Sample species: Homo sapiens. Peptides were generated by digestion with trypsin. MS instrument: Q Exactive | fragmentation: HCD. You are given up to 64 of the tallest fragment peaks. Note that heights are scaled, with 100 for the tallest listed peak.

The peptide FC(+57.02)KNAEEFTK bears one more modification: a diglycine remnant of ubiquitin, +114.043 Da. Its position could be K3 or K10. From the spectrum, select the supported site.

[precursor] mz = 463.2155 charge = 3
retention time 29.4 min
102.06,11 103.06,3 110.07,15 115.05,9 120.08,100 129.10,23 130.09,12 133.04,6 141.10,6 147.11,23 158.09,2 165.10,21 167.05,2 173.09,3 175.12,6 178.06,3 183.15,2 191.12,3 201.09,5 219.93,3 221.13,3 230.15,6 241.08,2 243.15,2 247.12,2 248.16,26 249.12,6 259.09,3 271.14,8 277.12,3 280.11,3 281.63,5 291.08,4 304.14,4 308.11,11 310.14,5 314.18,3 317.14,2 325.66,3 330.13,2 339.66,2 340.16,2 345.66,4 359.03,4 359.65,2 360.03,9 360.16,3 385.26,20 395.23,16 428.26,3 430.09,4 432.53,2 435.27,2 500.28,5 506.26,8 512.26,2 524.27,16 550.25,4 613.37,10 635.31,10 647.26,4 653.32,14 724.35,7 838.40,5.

Localized to K3: FC(+57.02)K(+114.04)NAEEFTK. Judged by y1+ at 147.11, y2+ at 248.16 and y4+ at 524.27, the fit is to K3 and not to K10.

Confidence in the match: 99%
Assigned peaks: y1+ (147.11) | y2+ (248.16) | y3+ (395.23) | y4+ (524.27) | y5+ (653.32) | y6+ (724.35) | y7+ (838.40) | b2+ (308.11) | b3+ (550.25) | y1-H2O+ (129.10) | y1-NH3+ (130.09) | y2-H2O+ (230.15) | y4-H2O+ (506.26) | y5-H2O+ (635.31) | b4-NH3+ (647.26) | b5-NH3++ (359.65) | a2+ (280.11) | int. AE-CO (173.09) | int. AE (201.09) | int. FT-CO (221.13) | int. EE-H2O (241.08) | int. FT (249.12) | int. EE (259.09) | int. EF (277.12) | int. AEE (330.13) | imm(E) (102.06) | imm(F) (120.08) | imm(C(cam)) (133.04)